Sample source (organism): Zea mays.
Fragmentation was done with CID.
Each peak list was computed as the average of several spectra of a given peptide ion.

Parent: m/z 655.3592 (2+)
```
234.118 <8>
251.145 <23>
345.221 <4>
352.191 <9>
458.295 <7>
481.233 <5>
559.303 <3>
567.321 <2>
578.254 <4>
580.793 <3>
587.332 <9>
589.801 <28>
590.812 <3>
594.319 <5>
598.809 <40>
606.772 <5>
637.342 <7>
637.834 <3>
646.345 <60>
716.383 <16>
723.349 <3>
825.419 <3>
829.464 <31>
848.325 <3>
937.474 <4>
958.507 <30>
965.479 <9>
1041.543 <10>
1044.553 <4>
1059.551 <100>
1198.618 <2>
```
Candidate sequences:
1. LHTELEELVAR (secure)
Mods: none
Molecular formula: C57H96N16O19
Explained intensity: 89%
Backbone bonds with an ion: 8 of 10
Matched peaks: b2 (251.15), y3 (345.22), b3 (352.19), y4 (458.30), b4 (481.23), y5 (587.33), y10-H2O(2+) (589.80), b5 (594.32), y10(2+) (598.81), p-H2O(2+) (646.35), y6 (716.38), b6 (723.35), y7 (829.46), a8 (937.47), y8 (958.51), b8 (965.48), y9-H2O (1041.54), y9 (1059.55)